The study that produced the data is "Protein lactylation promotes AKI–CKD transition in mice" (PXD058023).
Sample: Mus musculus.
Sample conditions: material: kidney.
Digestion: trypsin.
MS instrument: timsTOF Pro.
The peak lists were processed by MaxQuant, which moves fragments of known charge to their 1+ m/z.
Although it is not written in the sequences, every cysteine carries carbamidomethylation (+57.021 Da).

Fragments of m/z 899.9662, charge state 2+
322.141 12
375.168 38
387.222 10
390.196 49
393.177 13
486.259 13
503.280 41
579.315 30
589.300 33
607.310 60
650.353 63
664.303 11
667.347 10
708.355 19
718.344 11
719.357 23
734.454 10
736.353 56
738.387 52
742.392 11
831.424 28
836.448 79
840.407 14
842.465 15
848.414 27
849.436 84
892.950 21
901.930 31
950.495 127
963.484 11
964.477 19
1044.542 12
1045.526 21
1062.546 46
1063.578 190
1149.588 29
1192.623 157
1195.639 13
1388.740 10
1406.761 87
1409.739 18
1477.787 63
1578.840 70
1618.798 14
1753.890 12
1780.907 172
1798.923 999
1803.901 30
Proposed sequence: GYTAK[+86.0368]ELNVSFINEK
Estimated confidence: strong
Molecular formula: C81H127N19O27
Calculated mass: 1797.9149 Da
Share of listed intensity explained: 84%
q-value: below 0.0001
Precursor neutral mass: 1797.918 Da
Peak identities:
| m/z | ion |
|---|---|
| 322.14 | b3 |
| 375.17 | b4-18 |
| 387.22 | internal-TAK[+86.0368] |
| 390.20 | y3 |
| 393.18 | b4 |
| 486.26 | y4-17 |
| 503.28 | y4 |
| 579.32 | a5 |
| 589.30 | b5-18 |
| 607.31 | b5 |
| 650.35 | y5 |
| 708.36 | a6 |
| 718.34 | b6-18 |
| 736.35 | b6 |
| 831.42 | b7-18 |
| 836.45 | y7 |
| 849.44 | b7 |
| 950.50 | y8 |
| 963.48 | b8 |
| 1044.54 | b9-18 |
| 1045.53 | b9-17 |
| 1062.55 | b9 |
| 1063.58 | y9 |
| 1149.59 | b10 |
| 1192.62 | y10 |
| 1388.74 | y11-18 |
| 1406.76 | y11 |
| 1409.74 | b12 |
| 1477.79 | y12 |
| 1578.84 | y13 |
| 1798.92 | prec |